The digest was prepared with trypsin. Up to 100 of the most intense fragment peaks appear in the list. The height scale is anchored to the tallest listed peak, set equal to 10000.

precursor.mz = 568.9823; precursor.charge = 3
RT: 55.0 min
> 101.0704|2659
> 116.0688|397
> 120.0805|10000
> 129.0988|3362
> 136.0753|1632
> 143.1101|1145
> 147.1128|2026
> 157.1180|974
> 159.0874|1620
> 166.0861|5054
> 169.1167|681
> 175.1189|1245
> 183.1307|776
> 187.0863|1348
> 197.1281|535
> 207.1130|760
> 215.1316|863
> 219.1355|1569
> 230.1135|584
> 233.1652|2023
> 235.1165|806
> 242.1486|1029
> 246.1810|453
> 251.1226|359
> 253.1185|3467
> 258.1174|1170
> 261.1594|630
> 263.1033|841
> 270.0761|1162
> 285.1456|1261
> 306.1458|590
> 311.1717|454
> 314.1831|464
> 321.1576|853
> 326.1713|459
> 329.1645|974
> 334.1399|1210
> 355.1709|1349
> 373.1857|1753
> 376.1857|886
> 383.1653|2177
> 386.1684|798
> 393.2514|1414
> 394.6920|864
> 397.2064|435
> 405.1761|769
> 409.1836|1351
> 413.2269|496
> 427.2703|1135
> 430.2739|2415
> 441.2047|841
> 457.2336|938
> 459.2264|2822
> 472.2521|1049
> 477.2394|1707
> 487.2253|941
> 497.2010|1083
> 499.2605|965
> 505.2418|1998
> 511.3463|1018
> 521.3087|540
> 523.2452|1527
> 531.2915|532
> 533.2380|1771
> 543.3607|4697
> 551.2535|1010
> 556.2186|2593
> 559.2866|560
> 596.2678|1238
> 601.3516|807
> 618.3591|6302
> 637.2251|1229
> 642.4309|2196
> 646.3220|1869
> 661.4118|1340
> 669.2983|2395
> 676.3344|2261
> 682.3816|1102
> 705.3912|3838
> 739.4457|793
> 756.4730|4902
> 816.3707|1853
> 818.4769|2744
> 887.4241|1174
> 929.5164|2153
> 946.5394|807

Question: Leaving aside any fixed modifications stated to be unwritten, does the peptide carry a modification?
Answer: No, nothing to report.

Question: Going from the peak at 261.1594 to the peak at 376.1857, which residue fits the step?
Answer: A gap of 115.0263 fits aspartate (D), residue mass 115.0269.

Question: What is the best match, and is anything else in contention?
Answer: IFDAAAGIQLSPQFVK [99%]

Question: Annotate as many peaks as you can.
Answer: 101.07 immonium Q, 120.08 immonium F, 147.11 y1, 197.13 y3(2+), 233.17 a2, 242.15 internal AGI, 246.18 y2, 261.16 b2, 334.14 internal FDA, 373.19 internal PQF, 376.19 b3, 393.25 y3, 405.18 internal FDAA, 472.25 internal PQFV, 521.31 y4, 618.36 y5, 646.32 b7, 705.39 y6, 818.48 y7, 929.52 y8-NH3, 946.54 y8